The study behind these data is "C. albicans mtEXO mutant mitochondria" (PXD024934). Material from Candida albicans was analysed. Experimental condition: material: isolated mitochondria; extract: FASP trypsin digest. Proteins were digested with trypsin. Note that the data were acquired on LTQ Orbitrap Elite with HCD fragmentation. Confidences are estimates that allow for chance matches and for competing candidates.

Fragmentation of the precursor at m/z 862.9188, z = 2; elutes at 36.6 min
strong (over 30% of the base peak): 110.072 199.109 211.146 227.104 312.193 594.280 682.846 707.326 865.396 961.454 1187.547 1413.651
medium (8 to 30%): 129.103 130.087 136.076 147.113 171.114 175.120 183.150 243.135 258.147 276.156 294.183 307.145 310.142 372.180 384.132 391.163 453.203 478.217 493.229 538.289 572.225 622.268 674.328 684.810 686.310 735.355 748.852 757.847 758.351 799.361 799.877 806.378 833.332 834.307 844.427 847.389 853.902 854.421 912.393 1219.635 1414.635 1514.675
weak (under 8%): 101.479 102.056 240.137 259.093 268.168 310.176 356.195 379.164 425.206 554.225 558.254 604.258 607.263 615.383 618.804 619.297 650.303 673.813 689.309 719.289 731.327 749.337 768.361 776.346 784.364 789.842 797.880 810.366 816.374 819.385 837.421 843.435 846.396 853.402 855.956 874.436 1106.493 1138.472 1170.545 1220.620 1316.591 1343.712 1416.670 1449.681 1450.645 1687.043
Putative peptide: LPTPEPEPEKESDEK (prob. 99%)
Formula: C74H117N17O30; Monoisotopic mass: 1723.8152 Da; Intensity explained: 39%; Bond coverage: 11 of 14; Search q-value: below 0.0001; Protein's organism: Candida albicans; Precursor neutral mass: 1723.823 Da
Labelled peaks: 147.113 y1, 276.156 y2, 478.217 y4, 607.263 y5, 735.355 y6, 961.454 y8, 1187.547 y10, 594.280 y10^2, 1316.591 y11, 1413.651 y12, 707.326 y12^2, 757.847 y13^2, 806.378 y14^2, 211.146 b2, 312.193 b3, 538.289 b5, 1449.681 b13, 129.103 y1-H2O, 130.087 y1-NH3, 258.147 y2-H2O, 846.396 y7-H2O, 748.852 y13-H2O^2, 749.337 y13-NH3^2, 294.183 b3-H2O, 843.435 b8-H2O, 183.150 a2, 425.206 int(PTPE), 453.203 int(PEPE), 102.056 imm(E), 758.351 y13^2 M+1